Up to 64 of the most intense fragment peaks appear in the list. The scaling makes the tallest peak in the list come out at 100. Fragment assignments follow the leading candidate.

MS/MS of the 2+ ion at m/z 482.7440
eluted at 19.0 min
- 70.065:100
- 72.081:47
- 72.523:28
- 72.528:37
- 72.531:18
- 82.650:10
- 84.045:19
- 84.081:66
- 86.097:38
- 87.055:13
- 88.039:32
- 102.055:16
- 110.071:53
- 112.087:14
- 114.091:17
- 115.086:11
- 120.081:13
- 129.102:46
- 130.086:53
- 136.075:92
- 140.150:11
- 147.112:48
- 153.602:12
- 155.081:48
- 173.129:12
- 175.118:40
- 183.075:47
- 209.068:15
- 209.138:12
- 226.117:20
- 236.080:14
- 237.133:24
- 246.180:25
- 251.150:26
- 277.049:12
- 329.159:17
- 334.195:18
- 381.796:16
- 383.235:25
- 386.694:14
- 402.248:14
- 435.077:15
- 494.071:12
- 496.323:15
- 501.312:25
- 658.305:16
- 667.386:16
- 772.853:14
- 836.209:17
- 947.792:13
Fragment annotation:
* 147.112 = y_1 +K
* 246.180 = y_2 +V
* 383.235 = y_3 +H
* 496.323 = y_4 +L
* 667.386 = y_6 +GN
* 334.195 = y_6^2+
* 183.075 = b_2 +[-17.0265]-QA
* 129.102 = y_1-18
* 130.086 = y_1-17
* 84.045 = a_1
* 155.081 = a_2
* 72.081 = imm(V)
* 84.081 = imm(K-17)
* 86.097 = imm(L/I)
* 87.055 = imm(N)
* 88.039 = imm(D)
* 110.071 = imm(H)
Call: [-17.0265]-QADGNLHVK
Confidence: firm
PTMs: cyclisation to pyroglutamate on the N-terminus
Elemental formula: C41H65N13O14
Precursor mass error: -4.1 ppm
Matched intensity: 46%
Bonds covered: 6 of 8
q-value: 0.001
Protein match: Succinate dehydrogenase/fumarate reductase, flavoprotein subunit (sdhA or nadB, A0A0K2G833)
Species: Nitrospira moscoviensis
Observed mass: 963.473 Da

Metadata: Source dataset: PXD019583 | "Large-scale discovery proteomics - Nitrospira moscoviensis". Species sampled: Nitrospira moscoviensis. Experimental condition: run type: fraction series; strain: M-1; genome: NZ_CP011801.1; material: cells; medium: NOB mineral salts medium with nitrite; setting: membrane bioreactor, steady state; extract: soluble protein fraction, high pH reversed-phase fractionated; fraction: high pH fraction 2. Digestion of the proteins employed trypsin. The spectra were recorded on Q Exactive.